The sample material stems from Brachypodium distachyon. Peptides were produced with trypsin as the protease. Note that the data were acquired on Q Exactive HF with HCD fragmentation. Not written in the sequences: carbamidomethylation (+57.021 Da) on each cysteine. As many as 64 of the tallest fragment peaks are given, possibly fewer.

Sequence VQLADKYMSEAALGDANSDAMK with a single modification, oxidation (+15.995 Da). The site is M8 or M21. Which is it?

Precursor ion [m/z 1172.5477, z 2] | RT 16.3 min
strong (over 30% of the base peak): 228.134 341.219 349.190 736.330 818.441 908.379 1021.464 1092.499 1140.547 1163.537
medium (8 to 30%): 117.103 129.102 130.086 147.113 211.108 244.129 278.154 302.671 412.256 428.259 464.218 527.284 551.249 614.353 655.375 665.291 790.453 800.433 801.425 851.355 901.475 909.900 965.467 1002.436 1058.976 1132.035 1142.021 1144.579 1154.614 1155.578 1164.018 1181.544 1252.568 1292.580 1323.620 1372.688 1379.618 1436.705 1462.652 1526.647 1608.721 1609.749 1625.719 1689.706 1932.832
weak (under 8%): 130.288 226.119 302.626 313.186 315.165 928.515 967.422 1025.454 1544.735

Localization to M8 is in line with y(3)+ at 349.190, y(7)+ at 736.330 and y(9)+ at 908.379; localization to M21 is not. The modification is on M8: VQLADKYM(+15.99)SEAALGDANSDAMK.

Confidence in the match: very strong, 99%
Ions assigned:
129.10 → y(1)-H2O+
130.09 → y(1)-NH3+
147.11 → y(1)+
211.11 → b(2)-NH3+
228.13 → b(2)+
244.13 → int. DK
278.15 → y(2)+
313.19 → int. QLA
315.17 → int. ADK
341.22 → b(3)+
349.19 → y(3)+
412.26 → b(4)+
464.22 → y(4)+
527.28 → b(5)+
551.25 → y(5)+
655.38 → b(6)+
665.29 → y(6)+
736.33 → y(7)+
800.43 → b(7)-H2O+
818.44 → b(7)+
851.36 → y(8)+
901.48 → b(8)-CH4SO+
908.38 → y(9)+
965.47 → b(8)+
1002.44 → y(19)++
1021.46 → y(10)+
1025.45 → b(20)-NH3++
1058.98 → y(20)++
1092.50 → y(11)+
1140.55 → p-CH4SO++
1163.54 → y(12)+
1164.02 → p-NH3++
1181.54 → b(10)+
1292.58 → y(13)+
1323.62 → b(12)+
1379.62 → y(14)+
1436.71 → b(13)+
1462.65 → y(15)-CH4SO+
1526.65 → y(15)+
1625.72 → y(16)-CH4SO+
1689.71 → y(16)+
1932.83 → y(18)+